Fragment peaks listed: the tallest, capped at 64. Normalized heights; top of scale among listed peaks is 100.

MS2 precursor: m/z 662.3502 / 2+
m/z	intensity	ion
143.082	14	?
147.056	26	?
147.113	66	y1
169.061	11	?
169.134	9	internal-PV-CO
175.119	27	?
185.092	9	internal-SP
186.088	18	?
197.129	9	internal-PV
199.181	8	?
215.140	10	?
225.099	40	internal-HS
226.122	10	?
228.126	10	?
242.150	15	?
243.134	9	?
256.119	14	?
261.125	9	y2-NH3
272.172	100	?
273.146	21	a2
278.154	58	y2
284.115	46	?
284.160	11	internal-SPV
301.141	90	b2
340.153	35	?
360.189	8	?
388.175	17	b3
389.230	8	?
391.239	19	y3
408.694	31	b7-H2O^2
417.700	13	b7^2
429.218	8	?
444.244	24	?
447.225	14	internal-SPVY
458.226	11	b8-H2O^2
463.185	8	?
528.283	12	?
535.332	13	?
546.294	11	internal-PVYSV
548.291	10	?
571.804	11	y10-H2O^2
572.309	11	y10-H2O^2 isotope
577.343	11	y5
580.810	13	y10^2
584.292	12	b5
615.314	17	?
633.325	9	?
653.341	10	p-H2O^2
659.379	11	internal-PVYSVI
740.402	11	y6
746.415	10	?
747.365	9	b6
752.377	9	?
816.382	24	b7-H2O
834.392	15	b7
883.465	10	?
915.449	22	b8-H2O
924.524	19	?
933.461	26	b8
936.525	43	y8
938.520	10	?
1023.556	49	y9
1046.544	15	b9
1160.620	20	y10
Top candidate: [Delta:H(2)C(2)]-HHSPVYSVIMK
Confidence: 55%
Observed mass: 1322.686 Da

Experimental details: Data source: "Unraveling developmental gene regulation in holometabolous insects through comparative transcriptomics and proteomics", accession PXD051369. Organism: Bombyx mori. Sample details: material: whole animal; time: egg, freshly laid (white); stage: egg. The digesting enzyme was trypsin. Measured on Orbitrap Exploris 480 (HCD).